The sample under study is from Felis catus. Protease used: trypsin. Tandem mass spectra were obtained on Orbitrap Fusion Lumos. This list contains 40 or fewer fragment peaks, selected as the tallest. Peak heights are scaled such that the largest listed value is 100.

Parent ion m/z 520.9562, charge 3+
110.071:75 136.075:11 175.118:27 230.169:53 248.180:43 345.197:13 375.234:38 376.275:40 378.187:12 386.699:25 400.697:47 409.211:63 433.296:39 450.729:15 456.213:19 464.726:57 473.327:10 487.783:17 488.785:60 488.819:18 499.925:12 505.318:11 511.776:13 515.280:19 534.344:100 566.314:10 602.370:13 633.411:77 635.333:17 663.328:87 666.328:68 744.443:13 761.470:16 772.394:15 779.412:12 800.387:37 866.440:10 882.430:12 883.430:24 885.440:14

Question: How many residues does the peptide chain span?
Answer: 10 residues.

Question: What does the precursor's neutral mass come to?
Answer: Mass (neutral) 1559.847 Da, computed as (m/z − 1.00728) × 3.

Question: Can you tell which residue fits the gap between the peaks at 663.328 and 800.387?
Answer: The gap equals 137.059 and corresponds to histidine (H), which has a residue mass of 137.059.

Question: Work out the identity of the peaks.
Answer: 534.344 [y3] | 663.328 [b4] | 633.411 [y4] | 110.071 [imm H] | 464.726 [b6 2+] | 230.169 [intact tag] | 400.697 [b5 2+] | 376.275 [y1] | 433.296 [y2] | 800.387 [b5] | 515.280 [prec-NH3 3+] | 456.213 [b6-NH3 2+] | 635.333 [a4] | 761.470 [y5] | 772.394 [a5] | 744.443 [y5-NH3] | 345.197 [b1]

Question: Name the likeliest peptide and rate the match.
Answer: [TMT6plex]-DFGNHQVTGK[TMT6plex]
Posterior probability: 0.99
Probable co-eluting peptide: [TMT6plex]-YGTDLSR, charge 2, m/z 520.78; its peaks: 175.118 [y1] | 375.234 [y3] | 666.328 [b4] | 779.412 [b5] | 866.440 [b6]